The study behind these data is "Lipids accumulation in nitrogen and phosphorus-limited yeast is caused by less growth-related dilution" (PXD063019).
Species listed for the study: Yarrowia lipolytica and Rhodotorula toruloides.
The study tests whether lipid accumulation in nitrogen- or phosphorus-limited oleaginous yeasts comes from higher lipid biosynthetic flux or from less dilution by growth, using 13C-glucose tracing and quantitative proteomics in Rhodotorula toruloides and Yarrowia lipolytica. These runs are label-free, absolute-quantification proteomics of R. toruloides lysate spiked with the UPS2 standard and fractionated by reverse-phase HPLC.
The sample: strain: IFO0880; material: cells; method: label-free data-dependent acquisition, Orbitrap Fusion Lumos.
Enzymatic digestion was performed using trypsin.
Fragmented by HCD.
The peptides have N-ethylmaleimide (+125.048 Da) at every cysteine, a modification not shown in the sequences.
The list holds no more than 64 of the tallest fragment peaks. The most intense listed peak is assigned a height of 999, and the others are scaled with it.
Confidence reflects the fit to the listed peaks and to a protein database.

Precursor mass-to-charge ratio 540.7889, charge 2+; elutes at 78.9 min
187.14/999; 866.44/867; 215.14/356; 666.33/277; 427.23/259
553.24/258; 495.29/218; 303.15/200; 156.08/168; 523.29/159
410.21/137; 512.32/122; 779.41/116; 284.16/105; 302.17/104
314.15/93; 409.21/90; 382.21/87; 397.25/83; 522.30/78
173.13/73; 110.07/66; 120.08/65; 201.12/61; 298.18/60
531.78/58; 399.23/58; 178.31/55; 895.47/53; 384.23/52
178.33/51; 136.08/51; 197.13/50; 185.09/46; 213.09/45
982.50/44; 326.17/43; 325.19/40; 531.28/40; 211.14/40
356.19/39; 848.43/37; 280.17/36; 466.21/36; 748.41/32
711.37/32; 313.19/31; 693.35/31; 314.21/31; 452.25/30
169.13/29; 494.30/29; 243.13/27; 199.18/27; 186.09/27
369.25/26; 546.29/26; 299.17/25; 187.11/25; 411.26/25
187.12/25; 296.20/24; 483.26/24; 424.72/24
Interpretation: TLSLISYFH
P(correct): 0.99
Mods: none; Chemical formula: C52H77N11O14; Error: -1.8 ppm; Explained intensity: 63%; Observed mass: 1079.563 Da; Peptide ends: one end was not made by the enzyme; Order not fixed by the main ion series: T1-L2
Fragment matches: y1 +H = 156.08, y2 +F = 303.15, y3 +Y = 466.21, y4 +S = 553.24, y5 +I = 666.33, y6 +L = 779.41, y7 +S = 866.44, b2 +TL = 215.14, b3 +S = 302.17, y7-H2O = 848.43, y7-H2O²⁺ = 424.72, b2-H2O = 197.13, b3-H2O = 284.16, b4-H2O = 397.25, a2 = 187.14, p-H2O²⁺ = 531.78, internal LS-CO = 173.13, internal LS = 201.12, internal LSL-H2O = 296.20, internal LSL = 314.21, imm(H) = 110.07, imm(F) = 120.08, imm(Y) = 136.08